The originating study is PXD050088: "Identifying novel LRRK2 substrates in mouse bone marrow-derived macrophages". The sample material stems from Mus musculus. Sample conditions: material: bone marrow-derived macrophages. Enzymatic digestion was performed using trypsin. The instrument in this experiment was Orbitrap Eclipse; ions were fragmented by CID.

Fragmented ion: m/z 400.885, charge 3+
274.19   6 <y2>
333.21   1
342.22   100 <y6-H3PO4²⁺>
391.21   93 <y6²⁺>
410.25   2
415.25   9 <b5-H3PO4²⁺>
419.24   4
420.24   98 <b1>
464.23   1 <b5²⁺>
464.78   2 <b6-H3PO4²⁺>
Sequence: [+304.2071]-DLRAS[+79.9663]VR
Match confidence: near certain, 98%
Alternative assignments: none close
PTMs: a TMTpro tag on the N-terminus and phosphorylation on S5; Chemical formula: C41[13C]7H87N14[15N]2O17P; Monoisotopic mass: 1199.6348 Da; Backbone bonds with an ion: 2 of 6; Protein: Probable RNA polymerase II nuclear localization protein SLC7A6OS (Slc7a6os, Q7TPE5); Observed mass: 1199.633 Da